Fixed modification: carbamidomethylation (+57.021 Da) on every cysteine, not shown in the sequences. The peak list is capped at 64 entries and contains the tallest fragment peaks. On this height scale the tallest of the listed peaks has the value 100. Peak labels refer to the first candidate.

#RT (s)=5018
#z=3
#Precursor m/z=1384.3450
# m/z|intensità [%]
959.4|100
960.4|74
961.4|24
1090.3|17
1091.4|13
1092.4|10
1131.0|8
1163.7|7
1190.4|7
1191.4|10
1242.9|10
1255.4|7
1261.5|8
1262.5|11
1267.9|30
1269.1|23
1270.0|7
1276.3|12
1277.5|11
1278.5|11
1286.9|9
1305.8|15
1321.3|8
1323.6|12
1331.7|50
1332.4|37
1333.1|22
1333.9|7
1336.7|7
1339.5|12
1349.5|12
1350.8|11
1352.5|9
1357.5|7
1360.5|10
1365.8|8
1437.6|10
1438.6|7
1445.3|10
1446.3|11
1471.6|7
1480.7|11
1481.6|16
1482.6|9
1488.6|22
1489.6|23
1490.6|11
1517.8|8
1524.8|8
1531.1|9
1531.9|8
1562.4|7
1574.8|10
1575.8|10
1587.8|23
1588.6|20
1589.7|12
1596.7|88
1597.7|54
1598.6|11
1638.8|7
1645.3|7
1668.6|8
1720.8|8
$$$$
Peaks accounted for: y9 = 959.4, y10 = 1090.3, y12 = 1349.5, y14 = 1596.7, y23^2 = 1267.9, y24^2 = 1331.7, y26^2 = 1445.3, y27^2 = 1480.7, b9 = 1190.4, b10 = 1261.5, b12 = 1488.6, b23^2 = 1321.3, b25^2 = 1481.6, b26^2 = 1531.1, y12-17 = 1332.4, y9 isotope = 960.4, y10 isotope = 1091.4, b12 isotope = 1489.6, y14 isotope = 1597.7
Top candidate: TQLEQLYQWAQVKPNSNQVNLASCCVMPPDLTAFAK isolated at M+1
Estimated confidence: tentative, 45%
Lower-ranked matches: TQ[+0.9840]LEQLYQWAQVKPNSNQVNLASCCVMPPDLTAFAK (speculative, 5%); TQLEQ[+0.9840]LYQWAQVKPNSNQVNLASCCVMPPDLTAFAK (speculative, 5%); TQLEQLYQ[+0.9840]WAQVKPNSNQVNLASCCVMPPDLTAFAK (speculative, 5%); anything else (tentative, 40%)

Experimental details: The enzyme used for digestion was trypsin. Fragmentation = CID. The fragment scans are low resolution (about ±0.5 m/z).